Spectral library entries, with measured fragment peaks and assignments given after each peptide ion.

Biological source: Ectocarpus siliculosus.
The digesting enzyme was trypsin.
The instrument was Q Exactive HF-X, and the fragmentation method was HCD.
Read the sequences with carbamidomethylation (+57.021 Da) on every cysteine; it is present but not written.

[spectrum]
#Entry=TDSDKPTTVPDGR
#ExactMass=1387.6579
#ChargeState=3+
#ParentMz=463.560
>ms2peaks
[102.056, 57]
[110.072, 76]
[112.087, 53] <immonium R-NH3>
[120.081, 100]
[129.067, 93]
[129.103, 999]
[130.087, 116]
[131.081, 83]
[136.076, 112]
[143.082, 344]
[145.097, 90]
[147.113, 201]
[159.113, 52]
[167.056, 48]
[169.097, 72]
[171.077, 164]
[173.092, 72]
[173.128, 190]
[175.119, 226] <y1>
[189.087, 153] <a2>
[191.085, 299]
[201.124, 71]
[215.330, 72]
[217.081, 185] <b2>
[219.080, 104]
[222.614, 308] <y4 2+>
[226.119, 78]
[228.171, 85]
[232.141, 612] <y2>
[234.123, 86]
[244.130, 61]
[294.181, 58]
[295.184, 91]
[317.170, 47]
[342.019, 74]
[342.216, 66]
[347.167, 120] <y3>
[359.029, 175]
[360.029, 429]
[361.027, 219]
[399.235, 570]
[430.089, 306]
[431.087, 171]
[444.220, 665] <y4>
[446.121, 50]
[454.234, 109]
[454.730, 103]
[536.315, 64]
[543.288, 71] <y5>
[576.299, 50]
[585.848, 60]
[587.306, 44]
[595.282, 86]
[603.384, 93]
[644.323, 71]
[653.316, 66]
[663.338, 50]
[752.374, 51]
[810.360, 45]
[828.368, 110] <b8-H2O>
[829.503, 76]
[842.437, 226] <y8>
[846.387, 85] <b8>
[943.523, 74]
Confidence: 99%

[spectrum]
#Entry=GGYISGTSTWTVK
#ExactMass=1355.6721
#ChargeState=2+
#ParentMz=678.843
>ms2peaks
[101.072, 30]
[102.056, 72]
[110.072, 79]
[120.081, 111]
[129.103, 222] <y1-H2O>
[130.087, 75] <y1-NH3>
[133.043, 30]
[136.076, 999] <immonium Y>
[143.118, 30]
[147.113, 161] <y1>
[157.133, 40]
[158.093, 34]
[171.113, 55]
[173.129, 39] <IS-CO internal>
[175.092, 26]
[175.119, 106]
[185.129, 25]
[185.165, 30]
[186.088, 57]
[201.124, 106] <IS internal>
[202.108, 31]
[203.085, 50]
[215.248, 27]
[218.150, 34]
[229.117, 32]
[233.093, 24]
[242.150, 28]
[244.166, 32]
[246.182, 36] <y2>
[248.161, 101]
[249.160, 109]
[250.119, 43] <a3>
[278.114, 536] <b3>
[315.130, 44]
[320.125, 25]
[337.151, 42]
[341.219, 74]
[347.230, 78] <y3>
[363.200, 106]
[364.197, 24]
[365.147, 49]
[369.189, 36]
[391.201, 34] <b4>
[460.218, 25] <b5-H2O>
[476.278, 29]
[533.311, 48] <y4>
[558.281, 27]
[572.336, 41]
[634.367, 30]
[651.406, 33]
[660.344, 27]
[669.826, 34]
[670.335, 38] <precursor-NH3 2+>
[703.300, 24]
[721.400, 49]
[822.433, 42] <y7>
[861.439, 31]
[879.459, 173] <y8>
[904.477, 26]
[918.416, 36]
[948.477, 68] <y9-H2O>
[966.490, 417] <y9>
[1041.572, 56]
[1079.575, 64] <y10>
Confidence: 99%

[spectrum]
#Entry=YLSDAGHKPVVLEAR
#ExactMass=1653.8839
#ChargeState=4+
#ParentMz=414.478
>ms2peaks
[115.087, 37]
[119.049, 69]
[120.081, 194]
[129.102, 243]
[130.087, 47]
[136.076, 999] <immonium Y>
[147.044, 45]
[147.113, 68]
[157.061, 51]
[157.097, 64]
[157.134, 40]
[158.092, 64] <y1-NH3>
[169.134, 48] <PV-CO internal>
[173.129, 75] <LS-CO internal>
[175.071, 44] <SD-CO internal>
[175.119, 246] <y1>
[185.165, 64]
[195.089, 45] <GH internal>
[197.128, 38] <PV internal>
[200.139, 87]
[201.124, 105] <LS internal>
[203.066, 86] <SD internal>
[215.139, 40]
[216.122, 52]
[218.150, 42]
[228.134, 72]
[246.156, 283] <y2>
[249.160, 373] <a2>
[266.162, 37] <HK internal>
[267.115, 43]
[277.155, 73] <b2>
[284.683, 36]
[285.186, 79]
[291.695, 82]
[344.976, 168]
[357.183, 38]
[375.198, 313] <y3>
[382.706, 104]
[392.198, 92]
[392.247, 171]
[394.221, 37] <AGHK internal>
[406.158, 57]
[432.240, 110]
[439.252, 42]
[440.188, 41]
[468.183, 37]
[470.314, 47]
[471.313, 65]
[488.283, 375] <y4>
[490.262, 68]
[505.254, 60]
[548.773, 95]
[572.361, 55]
[587.351, 142] <y5>
[588.848, 53] <y11 2+>
[596.275, 59]
[600.347, 94]
[603.345, 82]
[646.361, 40] <y12 2+>
[671.428, 71]
[689.876, 76] <y13 2+>
[729.429, 50]
[783.473, 193] <y7>
[792.398, 52]
Confidence: 99%

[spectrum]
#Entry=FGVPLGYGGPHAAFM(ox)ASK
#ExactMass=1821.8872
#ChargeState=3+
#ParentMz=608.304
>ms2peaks
[129.103, 292] <y1-H2O>
[130.087, 137] <y1-NH3>
[136.076, 267] <immonium Y>
[141.102, 104]
[143.094, 130]
[145.050, 94]
[147.113, 228] <y1>
[159.092, 123]
[166.159, 124]
[169.097, 120]
[169.134, 101]
[175.119, 133]
[177.103, 163] <a2>
[183.149, 676]
[184.133, 144]
[198.136, 140]
[202.108, 999]
[205.097, 770] <b2>
[211.144, 248]
[234.146, 152] <y2>
[245.150, 124]
[268.166, 190] <PLG internal>
[284.186, 304]
[284.683, 333]
[285.184, 380]
[304.166, 106] <b3>
[305.182, 92] <y3>
[324.217, 141]
[325.722, 137]
[367.261, 98]
[369.189, 98]
[384.736, 142]
[403.236, 109]
[426.275, 123]
[467.229, 123]
[467.733, 204]
[468.231, 212]
[485.286, 365]
[485.918, 90]
[507.250, 311] <y15 3+>
[516.252, 100]
[526.327, 101]
[545.266, 165] <y11 2+>
[567.364, 148]
[576.278, 94]
[623.305, 306] <y13-CH4SO 2+>
[655.304, 687] <y13 2+>
[670.318, 95] <y6>
[679.845, 156] <y14-CH4SO 2+>
[711.847, 315] <y14 2+>
[728.371, 323] <y15-CH4SO 2+>
[729.385, 384]
[741.357, 143] <y7>
[745.396, 113]
[760.371, 555] <y15 2+>
[768.468, 123]
[802.388, 189]
[828.453, 143]
[837.399, 120]
[838.402, 135]
[886.386, 100]
[887.387, 154]
[888.391, 189]
[998.508, 116]
Confidence: 99%